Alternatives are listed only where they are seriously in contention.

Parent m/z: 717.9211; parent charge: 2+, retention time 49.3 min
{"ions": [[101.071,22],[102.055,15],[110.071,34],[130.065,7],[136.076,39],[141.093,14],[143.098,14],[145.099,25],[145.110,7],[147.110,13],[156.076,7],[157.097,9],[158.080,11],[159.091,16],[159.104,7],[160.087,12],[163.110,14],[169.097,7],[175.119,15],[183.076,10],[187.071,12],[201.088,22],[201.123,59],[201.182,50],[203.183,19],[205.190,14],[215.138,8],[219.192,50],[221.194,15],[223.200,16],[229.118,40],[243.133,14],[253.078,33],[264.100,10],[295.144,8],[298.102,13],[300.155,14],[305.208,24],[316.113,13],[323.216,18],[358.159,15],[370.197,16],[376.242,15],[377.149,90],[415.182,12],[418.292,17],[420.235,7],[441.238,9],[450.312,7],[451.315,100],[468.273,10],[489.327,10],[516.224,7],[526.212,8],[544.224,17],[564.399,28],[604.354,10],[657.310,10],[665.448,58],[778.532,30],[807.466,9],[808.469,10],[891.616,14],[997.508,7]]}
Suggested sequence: DLEGELITLK[iTRAQ8plex] (secure, 99%)
Molecular formula: C57[13C]7H111N14[15N]O21 | Theoretical neutral mass: 1433.8284 Da | Error: -0.5 ppm | From protein: Putative thioredoxin-like protein 1 (C7M84_016250, A0A3R7QFF7) | Location: 109-118 | Species: Penaeus vannamei | Observed mass: 1433.828 Da
Peak assignments: 451.315 (y1), 564.399 (y2), 665.448 (y3), 778.532 (y4), 891.616 (y5), 229.118 (b2), 358.159 (b3), 415.182 (b4), 544.224 (b5), 657.310 (b6), 526.212 (b5-18), 201.123 (a2), 298.102 (internal-EGE-18), 300.155 (internal-LEG), 316.113 (internal-EGE), 102.055 (imm. E)

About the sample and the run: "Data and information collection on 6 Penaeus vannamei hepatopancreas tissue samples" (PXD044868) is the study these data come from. The sample under study is from Penaeus vannamei. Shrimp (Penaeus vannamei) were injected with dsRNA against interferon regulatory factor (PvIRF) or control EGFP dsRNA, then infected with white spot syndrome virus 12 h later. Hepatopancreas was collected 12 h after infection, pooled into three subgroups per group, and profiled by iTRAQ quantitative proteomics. Sample conditions: material: hepatopancreas; treatment: white spot syndrome virus infection; time: 12 h post infection. The protease here was trypsin. Instrument for these spectra: Q Exactive HF.